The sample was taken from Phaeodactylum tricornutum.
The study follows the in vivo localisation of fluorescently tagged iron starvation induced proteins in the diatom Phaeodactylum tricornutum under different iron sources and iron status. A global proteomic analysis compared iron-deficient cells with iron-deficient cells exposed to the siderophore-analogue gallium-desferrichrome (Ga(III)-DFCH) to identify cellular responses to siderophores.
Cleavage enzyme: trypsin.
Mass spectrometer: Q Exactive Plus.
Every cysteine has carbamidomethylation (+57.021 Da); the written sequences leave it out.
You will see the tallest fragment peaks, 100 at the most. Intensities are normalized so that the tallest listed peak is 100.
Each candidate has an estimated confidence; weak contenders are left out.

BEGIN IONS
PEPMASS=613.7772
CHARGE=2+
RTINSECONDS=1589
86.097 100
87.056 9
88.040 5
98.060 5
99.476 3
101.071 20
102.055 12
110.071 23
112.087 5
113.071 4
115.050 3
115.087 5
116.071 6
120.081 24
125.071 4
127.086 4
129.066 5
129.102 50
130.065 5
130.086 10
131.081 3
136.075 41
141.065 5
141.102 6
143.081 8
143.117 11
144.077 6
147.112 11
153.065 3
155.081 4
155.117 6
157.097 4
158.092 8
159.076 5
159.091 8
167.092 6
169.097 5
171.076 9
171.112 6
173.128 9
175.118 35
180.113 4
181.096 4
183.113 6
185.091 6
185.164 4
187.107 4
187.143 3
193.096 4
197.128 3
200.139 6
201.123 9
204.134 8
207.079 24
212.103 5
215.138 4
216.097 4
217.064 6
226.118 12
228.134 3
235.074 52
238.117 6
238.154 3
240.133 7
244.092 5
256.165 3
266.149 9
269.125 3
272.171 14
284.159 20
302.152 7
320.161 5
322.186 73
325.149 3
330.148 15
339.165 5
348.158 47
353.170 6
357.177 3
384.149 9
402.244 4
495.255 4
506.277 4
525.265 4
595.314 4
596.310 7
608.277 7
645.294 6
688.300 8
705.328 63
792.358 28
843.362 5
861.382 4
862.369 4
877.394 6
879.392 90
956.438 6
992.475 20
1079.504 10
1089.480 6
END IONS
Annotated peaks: y1 +R = 175.118; y2 +F = 322.186; y5 +GND = 608.277; y6 +P = 705.328; y6^2 = 353.170; y7 +S = 792.358; y8 +S = 879.392; y9 +I = 992.475; y10 +S = 1079.504; b2 +M[Oxidation]S = 235.074; b3 +I = 348.158; y1-17 = 158.092; y6-17 = 688.300; y8-18 = 861.382; y8-17 = 862.369; b2-64 = 171.076; b2-18 = 217.064; b3-64 = 284.159; b3-18 = 330.148; a2 = 207.079; a3 = 320.161; internal-PG-28 = 127.086; internal-PG = 155.081; internal-SP-28 = 157.097; internal-SI-28 = 173.128; internal-SI-18 = 183.113; internal-SP = 185.091; internal-SI = 201.123; internal-PGN = 269.125; internal-PGND = 384.149; immonium L/I = 86.097; immonium N = 87.056; immonium D = 88.040; immonium R-17 = 112.087; immonium F = 120.081
Potential peptides:
#1 M[Oxidation]SISSPGNDFR (firm, 99%)
PTMs: oxidation on M1 | Error: +0.1 ppm | Intensity explained: 61% | Protein match: GLNA, glutamine synthase (GLNA, B7G6Q6) | Observed mass: 1225.540 Da